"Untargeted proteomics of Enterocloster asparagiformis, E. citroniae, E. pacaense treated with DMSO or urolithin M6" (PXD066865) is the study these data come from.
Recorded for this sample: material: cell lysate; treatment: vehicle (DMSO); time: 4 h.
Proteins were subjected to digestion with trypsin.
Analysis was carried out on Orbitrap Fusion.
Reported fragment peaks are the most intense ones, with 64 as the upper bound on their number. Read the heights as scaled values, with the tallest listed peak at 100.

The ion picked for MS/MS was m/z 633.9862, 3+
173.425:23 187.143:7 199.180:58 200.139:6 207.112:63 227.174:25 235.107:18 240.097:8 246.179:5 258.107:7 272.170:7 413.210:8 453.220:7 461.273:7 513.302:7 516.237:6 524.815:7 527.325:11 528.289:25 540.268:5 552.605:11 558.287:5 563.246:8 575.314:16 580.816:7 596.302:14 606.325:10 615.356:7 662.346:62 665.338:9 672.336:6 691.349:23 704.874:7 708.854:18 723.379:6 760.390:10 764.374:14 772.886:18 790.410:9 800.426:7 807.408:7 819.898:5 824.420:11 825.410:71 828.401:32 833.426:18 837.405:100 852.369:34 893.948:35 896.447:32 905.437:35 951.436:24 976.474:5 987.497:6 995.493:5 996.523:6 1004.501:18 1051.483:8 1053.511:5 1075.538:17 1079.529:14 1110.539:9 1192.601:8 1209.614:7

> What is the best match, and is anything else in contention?
SFEQAKVDVAYSNTNVK (near certain)

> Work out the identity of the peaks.
y7 at 825.41, a2 at 207.11, y6 at 662.35, b8 at 905.44, y8 at 896.45, b6 at 691.35, b2 at 235.11, y15^2 at 833.43, b9 at 1004.50, b10 at 1075.54, y5 at 575.31, y11-18^2 at 596.30, y15-18^2 at 824.42, y14-17^2 at 760.39, b7 at 790.41, y10 at 1110.54, y7^2 at 413.21, internal EQ-18 at 240.10, y11-17 at 1192.60, b5 at 563.25, internal EQ at 258.11, y11 at 1209.61, y13^2 at 704.87, y4 at 461.27, y7-18 at 807.41, b8^2 at 453.22, internal AK at 200.14, y2 at 246.18, y5-17 at 558.29

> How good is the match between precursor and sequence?
The expected m/z is 633.9864, making the error -0.3 ppm.

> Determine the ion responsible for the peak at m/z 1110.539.
That peak, m/z 1110.539, is y10: the last 10 residues (DVAYSNTNVK), charge 1+.